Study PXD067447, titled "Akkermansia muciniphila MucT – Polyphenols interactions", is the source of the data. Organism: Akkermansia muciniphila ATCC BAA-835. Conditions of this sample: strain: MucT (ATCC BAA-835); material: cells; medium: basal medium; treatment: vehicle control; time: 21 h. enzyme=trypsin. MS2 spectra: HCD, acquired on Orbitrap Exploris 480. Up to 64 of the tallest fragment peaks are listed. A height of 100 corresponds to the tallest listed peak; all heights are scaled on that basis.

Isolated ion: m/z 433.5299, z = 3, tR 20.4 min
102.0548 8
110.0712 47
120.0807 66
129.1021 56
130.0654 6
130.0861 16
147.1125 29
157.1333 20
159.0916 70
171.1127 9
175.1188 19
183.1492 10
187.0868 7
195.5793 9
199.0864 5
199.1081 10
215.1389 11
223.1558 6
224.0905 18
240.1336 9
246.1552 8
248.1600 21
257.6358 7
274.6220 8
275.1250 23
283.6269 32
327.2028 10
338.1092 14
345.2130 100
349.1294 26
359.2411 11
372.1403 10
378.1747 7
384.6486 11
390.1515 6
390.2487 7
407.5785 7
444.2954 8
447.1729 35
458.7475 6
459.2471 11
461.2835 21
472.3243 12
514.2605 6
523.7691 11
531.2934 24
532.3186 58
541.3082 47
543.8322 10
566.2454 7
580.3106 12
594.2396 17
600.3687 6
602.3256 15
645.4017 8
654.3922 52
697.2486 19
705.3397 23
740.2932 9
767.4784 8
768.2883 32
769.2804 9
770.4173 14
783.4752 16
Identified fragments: imm. H at 110.0712, imm. F at 120.0807, y1-H2O at 129.1021, y1-NH3 at 130.0861, y1 at 147.1125, imm. W at 159.0916, internal PT-CO at 171.1127, b3 2+ at 195.5793, internal PT at 199.1081, b4 2+ at 224.0905, y2 at 248.1600, y4-NH3 2+ at 257.6358, b2 at 275.1250, y3-H2O at 327.2028, y3 at 345.2130, b6 2+ at 349.1294, b3-H2O at 372.1403, b7 2+ at 384.6486, b3 at 390.1515, b4 at 447.1729, y4-NH3 at 514.2605, y4 at 531.2934, a5 at 566.2454, b5 at 594.2396, y5 at 602.3256, b6 at 697.2486, y6 at 705.3397, a7 at 740.2932, b7 at 768.2883
Peptide: HHDGFCAWPTK
Probability: 99%
Theoretical neutral mass: 1297.5662 Da | Precursor mass error: +1.3 ppm | Intensity explained: 59% | Species: Akkermansia muciniphila | Observed mass: 1297.568 Da